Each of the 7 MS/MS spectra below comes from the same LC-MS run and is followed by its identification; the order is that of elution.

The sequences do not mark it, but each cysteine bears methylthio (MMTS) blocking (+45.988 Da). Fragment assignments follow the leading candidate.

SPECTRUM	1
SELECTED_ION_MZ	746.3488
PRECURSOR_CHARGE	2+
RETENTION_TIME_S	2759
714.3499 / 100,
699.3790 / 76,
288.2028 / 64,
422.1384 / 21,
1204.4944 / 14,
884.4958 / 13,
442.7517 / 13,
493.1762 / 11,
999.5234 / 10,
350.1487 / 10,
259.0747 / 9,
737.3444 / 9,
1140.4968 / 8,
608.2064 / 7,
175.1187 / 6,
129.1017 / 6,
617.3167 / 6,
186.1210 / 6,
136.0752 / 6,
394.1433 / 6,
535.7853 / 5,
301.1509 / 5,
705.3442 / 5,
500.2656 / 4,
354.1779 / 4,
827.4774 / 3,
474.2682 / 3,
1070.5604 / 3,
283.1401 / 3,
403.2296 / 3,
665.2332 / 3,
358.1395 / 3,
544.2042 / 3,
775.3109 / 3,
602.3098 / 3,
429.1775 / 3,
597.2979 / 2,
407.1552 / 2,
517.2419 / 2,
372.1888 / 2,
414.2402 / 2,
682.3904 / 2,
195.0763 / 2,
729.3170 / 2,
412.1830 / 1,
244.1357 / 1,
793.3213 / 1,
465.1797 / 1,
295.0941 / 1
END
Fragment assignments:
  136.0752 Imm-Y
  175.1187 y1
  195.0763 b2-CH4SO
  259.0747 b2
  288.2028 y2
  301.1509 int. DGK
  358.1395 b3-CH4SO
  372.1888 int. ADGK
  394.1433 a3
  403.2296 y3
  407.1552 int. YADG
  412.1830 int. PQAD
  414.2402 y7 2+
  422.1384 b3
  429.1775 b4-CH4SO
  442.7517 y8 2+
  465.1797 a4
  474.2682 y4
  493.1762 b4
  500.2656 y9 2+
  535.7853 y10 2+
  544.2042 b5-CH4SO
  608.2064 b5
  617.3167 y11 2+
  699.3790 y6
  714.3499 precursor-CH4SO 2+
  729.3170 b7-CH4SO
  737.3444 precursor-H2O 2+
  775.3109 b7-H2O
  793.3213 b7
  827.4774 y7
  884.4958 y8
  999.5234 y9
  1070.5604 y10
  1140.4968 b11-CH4SO
  1204.4944 b11
Candidates:
1) [-17.0265]-QM[+15.9949]YADGKPQADIR (99%)
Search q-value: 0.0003 | Residues whose order the peaks leave open: Q1-M2, P8-Q9

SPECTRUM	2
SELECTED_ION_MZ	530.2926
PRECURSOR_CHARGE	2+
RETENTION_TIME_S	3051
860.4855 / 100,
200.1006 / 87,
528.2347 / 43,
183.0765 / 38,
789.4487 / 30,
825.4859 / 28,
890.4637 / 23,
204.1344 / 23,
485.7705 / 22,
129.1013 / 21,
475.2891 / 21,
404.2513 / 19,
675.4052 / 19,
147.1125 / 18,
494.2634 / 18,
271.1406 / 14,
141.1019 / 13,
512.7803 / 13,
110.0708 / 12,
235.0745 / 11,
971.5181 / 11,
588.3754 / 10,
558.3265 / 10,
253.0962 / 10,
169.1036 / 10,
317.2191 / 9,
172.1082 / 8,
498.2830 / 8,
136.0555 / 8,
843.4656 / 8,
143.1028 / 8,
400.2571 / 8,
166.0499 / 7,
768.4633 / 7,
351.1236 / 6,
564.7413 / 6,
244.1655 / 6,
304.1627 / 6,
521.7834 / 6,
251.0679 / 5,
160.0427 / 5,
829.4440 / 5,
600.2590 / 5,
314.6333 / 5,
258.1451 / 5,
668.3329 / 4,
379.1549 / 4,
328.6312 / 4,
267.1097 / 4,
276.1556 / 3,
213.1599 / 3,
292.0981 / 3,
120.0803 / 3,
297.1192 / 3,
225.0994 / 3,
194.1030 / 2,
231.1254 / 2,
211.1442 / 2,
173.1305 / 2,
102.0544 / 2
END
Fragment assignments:
  129.1013 y1-H2O
  147.1125 y1
  172.1082 a2
  183.0765 b2-NH3
  200.1006 b2
  204.1344 y2
  258.1451 int. SLG
  271.1406 b3
  317.2191 y3
  404.2513 y4
  475.2891 y5
  485.7705 y10-H2O 2+
  521.7834 precursor-NH3 2+
  588.3754 y6
  675.4052 y7
  789.4487 y8
  843.4656 y9-NH3
  860.4855 y9
  971.5181 y10-NH3
Candidates:
1) AQANSLASLGK (99%)
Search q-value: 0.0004 | Residues whose order the peaks leave open: A1-Q2

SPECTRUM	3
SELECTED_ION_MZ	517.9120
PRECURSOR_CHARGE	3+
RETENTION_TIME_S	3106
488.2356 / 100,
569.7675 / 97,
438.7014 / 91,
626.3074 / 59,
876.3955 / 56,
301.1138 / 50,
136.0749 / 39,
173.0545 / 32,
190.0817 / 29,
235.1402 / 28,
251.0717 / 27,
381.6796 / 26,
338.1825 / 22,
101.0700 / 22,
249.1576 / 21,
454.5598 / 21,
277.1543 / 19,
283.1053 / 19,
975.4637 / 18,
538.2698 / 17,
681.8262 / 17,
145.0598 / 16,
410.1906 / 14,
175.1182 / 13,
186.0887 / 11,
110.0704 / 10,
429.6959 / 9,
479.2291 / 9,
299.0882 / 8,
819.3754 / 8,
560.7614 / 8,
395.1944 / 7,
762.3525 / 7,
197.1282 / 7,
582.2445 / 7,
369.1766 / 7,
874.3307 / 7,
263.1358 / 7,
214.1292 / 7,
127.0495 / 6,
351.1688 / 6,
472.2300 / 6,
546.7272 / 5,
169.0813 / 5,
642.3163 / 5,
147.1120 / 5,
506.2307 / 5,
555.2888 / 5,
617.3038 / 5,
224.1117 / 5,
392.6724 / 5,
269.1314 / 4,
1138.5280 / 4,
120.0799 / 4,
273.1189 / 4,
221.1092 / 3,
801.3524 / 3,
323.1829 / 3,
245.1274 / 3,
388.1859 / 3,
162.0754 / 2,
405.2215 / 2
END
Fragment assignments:
  101.0700 Imm-Q
  110.0704 Imm-H
  136.0749 Imm-Y
  145.0598 a2
  173.0545 b2
  175.1182 y1
  186.0887 int. GQ
  249.1576 int. LY-CO
  273.1189 a3
  277.1543 int. LY
  283.1053 b3-H2O
  301.1138 b3
  338.1825 y2
  381.6796 y6 2+
  410.1906 y7 2+
  429.6959 y8-H2O 2+
  438.7014 y8 2+
  479.2291 y9-H2O 2+
  488.2356 y9 2+
  560.7614 y10-H2O 2+
  569.7675 y10 2+
  617.3038 y11-H2O 2+
  626.3074 y11 2+
  681.8262 y12-NH3 2+
  762.3525 y6
  819.3754 y7
  876.3955 y8
  975.4637 y9
  1138.5280 y10
Candidates:
1) DGQLYVGGHGTEYR (99%)
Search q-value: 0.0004 | Residues whose order the peaks leave open: D1-G2, H9-E12

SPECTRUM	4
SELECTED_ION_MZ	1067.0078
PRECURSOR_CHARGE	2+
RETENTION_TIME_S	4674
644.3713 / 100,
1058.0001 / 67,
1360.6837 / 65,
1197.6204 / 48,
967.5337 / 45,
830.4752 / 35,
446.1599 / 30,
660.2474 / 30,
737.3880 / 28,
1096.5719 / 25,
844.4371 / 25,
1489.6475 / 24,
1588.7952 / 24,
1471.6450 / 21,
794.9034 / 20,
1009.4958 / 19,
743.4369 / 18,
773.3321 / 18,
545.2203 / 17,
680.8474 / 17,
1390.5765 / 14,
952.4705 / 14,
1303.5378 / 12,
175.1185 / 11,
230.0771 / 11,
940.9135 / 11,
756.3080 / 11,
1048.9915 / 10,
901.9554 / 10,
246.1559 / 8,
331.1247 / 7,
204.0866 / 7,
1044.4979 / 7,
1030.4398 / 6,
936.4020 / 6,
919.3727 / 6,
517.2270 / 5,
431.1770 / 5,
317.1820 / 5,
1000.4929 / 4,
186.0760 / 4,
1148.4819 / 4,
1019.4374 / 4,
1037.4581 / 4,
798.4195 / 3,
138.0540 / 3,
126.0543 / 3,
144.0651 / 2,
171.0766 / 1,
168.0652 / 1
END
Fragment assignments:
  175.1185 y1
  230.0771 b2
  246.1559 y2
  331.1247 b3
  431.1770 int. TDVD
  517.2270 a5
  545.2203 b5
  644.3713 y6
  660.2474 b6
  680.8474 y12 2+
  737.3880 y13 2+
  743.4369 y7
  756.3080 b7-NH3
  773.3321 b7
  794.9034 y14 2+
  830.4752 y8
  844.4371 y15 2+
  901.9554 y16 2+
  919.3727 b8-NH3
  936.4020 b8
  952.4705 y17 2+
  967.5337 y9
  1000.4929 y18-H2O 2+
  1009.4958 y18 2+
  1019.4374 b9-H2O
  1058.0001 precursor-H2O 2+
  1096.5719 y10
  1148.4819 b10-H2O
  1197.6204 y11
  1303.5378 b11
  1360.6837 y12
  1390.5765 b12
  1471.6450 b13-H2O
  1489.6475 b13
  1588.7952 y14
Candidates:
1) DNTDVDIYTEHSVPTTVAR (99%)
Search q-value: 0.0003 | Residues whose order the peaks leave open: P14-V17

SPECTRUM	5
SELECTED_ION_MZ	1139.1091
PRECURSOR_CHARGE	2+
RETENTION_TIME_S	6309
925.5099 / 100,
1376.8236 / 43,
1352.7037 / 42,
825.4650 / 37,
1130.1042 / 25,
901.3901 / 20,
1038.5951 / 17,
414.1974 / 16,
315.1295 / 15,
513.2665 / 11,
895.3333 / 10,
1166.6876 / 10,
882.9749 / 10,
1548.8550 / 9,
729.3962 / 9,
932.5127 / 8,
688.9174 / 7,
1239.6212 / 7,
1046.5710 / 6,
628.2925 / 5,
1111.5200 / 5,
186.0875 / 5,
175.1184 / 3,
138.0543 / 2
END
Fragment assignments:
  175.1184 y1
  186.0875 b2
  315.1295 b3
  414.1974 b4
  513.2665 b5
  628.2925 b6
  688.9174 y13 2+
  825.4650 y16 2+
  882.9749 y17 2+
  901.3901 b9
  925.5099 y9
  932.5127 y18 2+
  1038.5951 y10
  1046.5710 y20 2+
  1111.5200 b11
  1130.1042 precursor-H2O 2+
  1166.6876 y11
  1239.6212 b12
  1352.7037 b13
  1376.8236 y13
Candidates:
1) GQEVVDTGDPIKIPVGPETLGR (99%)
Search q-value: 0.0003 | Residues whose order the peaks leave open: G1-Q2, T7-D9, P10-I11, P14-G21

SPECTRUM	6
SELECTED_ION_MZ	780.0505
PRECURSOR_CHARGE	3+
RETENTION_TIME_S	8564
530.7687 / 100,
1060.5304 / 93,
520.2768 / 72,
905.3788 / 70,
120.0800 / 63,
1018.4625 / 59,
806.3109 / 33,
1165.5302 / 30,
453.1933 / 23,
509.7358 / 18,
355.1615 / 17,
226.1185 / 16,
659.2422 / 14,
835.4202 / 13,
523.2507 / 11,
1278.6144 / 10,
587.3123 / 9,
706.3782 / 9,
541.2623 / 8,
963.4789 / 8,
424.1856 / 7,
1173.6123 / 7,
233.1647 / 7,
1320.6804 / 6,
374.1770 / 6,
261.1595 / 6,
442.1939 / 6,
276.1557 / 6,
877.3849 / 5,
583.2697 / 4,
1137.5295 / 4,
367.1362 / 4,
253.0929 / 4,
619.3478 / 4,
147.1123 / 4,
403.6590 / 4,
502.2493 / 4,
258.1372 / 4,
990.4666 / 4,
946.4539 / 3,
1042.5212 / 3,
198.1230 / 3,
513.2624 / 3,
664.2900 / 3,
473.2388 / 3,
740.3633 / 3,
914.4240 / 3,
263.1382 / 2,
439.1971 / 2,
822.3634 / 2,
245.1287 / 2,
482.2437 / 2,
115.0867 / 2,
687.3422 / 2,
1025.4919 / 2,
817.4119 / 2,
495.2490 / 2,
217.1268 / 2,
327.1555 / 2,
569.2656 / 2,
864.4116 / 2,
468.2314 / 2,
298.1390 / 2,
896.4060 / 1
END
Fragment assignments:
  120.0800 Imm-F
  147.1123 y1
  198.1230 int. PQ-CO
  226.1185 int. PQ
  233.1647 int. IF-CO
  245.1287 int. PF
  253.0929 b2
  261.1595 int. IF
  276.1557 y2
  355.1615 int. PQE
  367.1362 b3
  403.6590 b6 2+
  442.1939 int. PQES
  453.1933 b7 2+
  473.2388 y8-H2O 2+
  482.2437 y8 2+
  509.7358 b8 2+
  520.2768 y4
  530.7687 y9 2+
  541.2623 int. PQESV
  583.2697 b9 2+
  587.3123 y10 2+
  619.3478 y5
  659.2422 b5
  706.3782 y6
  806.3109 b6
  817.4119 y7-H2O
  835.4202 y7
  877.3849 a7
  905.3788 b7
  946.4539 y8-NH3
  963.4789 y8
  990.4666 a8
  1018.4625 b8
  1042.5212 y9-H2O
  1060.5304 y9
  1137.5295 a9
  1165.5302 b9
  1173.6123 y10
  1278.6144 b10
  1320.6804 y11
Candidates:
1) DHNYEFVIFLPQESVPFEK (99%)
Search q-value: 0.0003 | Residues whose order the peaks leave open: D1-H2, Y4-E5, P16-F17

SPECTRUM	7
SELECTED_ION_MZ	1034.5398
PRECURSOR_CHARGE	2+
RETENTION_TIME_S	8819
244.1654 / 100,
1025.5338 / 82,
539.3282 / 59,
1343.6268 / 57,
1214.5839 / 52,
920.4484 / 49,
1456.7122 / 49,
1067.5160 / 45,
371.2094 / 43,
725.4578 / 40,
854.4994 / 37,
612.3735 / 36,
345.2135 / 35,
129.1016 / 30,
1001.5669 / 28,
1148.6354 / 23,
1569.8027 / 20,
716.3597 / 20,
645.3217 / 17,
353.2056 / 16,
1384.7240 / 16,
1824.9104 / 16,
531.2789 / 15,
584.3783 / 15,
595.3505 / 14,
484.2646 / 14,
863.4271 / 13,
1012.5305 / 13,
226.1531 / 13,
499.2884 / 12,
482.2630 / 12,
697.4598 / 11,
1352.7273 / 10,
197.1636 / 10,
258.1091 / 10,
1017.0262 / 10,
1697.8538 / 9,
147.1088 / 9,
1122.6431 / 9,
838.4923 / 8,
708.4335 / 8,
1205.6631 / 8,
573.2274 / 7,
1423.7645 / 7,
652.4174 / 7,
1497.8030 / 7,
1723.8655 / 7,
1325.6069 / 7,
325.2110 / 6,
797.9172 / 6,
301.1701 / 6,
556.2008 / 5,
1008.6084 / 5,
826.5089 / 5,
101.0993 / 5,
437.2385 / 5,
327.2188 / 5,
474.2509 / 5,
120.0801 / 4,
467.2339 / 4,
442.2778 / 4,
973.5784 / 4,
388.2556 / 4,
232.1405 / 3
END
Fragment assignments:
  120.0801 Imm-F
  129.1016 y1-H2O
  226.1531 y2-H2O
  244.1654 y2
  258.1091 int. EQ
  345.2135 y3
  482.2630 b4-NH3
  499.2884 b4
  531.2789 y5
  584.3783 a5
  595.3505 b5-NH3
  612.3735 b5
  645.3217 y6
  697.4598 a6
  708.4335 b6-NH3
  716.3597 y7
  725.4578 b6
  797.9172 b14 2+
  826.5089 a7
  854.4994 b7
  863.4271 y8
  920.4484 y9
  973.5784 a8
  1001.5669 b8
  1025.5338 precursor-H2O 2+
  1067.5160 y10
  1148.6354 b9
  1205.6631 b10
  1214.5839 y11
  1325.6069 y12-H2O
  1343.6268 y12
  1352.7273 b11
  1423.7645 b12
  1456.7122 y13
  1569.8027 y14
  1697.8538 y15
  1723.8655 b15
  1824.9104 b16
Candidates:
1) KLEQLLEFFGFANGETPK (99%)
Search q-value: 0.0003 | Residues whose order the peaks leave open: K1-E3, P17-K18

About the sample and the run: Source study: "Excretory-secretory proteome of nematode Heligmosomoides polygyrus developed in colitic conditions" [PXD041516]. Species of origin: Heligmosomoides polygyrus bakeri. Conditions of this sample: material: excretory-secretory products; time: L4 stage (6 days post infection). For digestion, trypsin was used. MS used: LTQ Orbitrap Elite.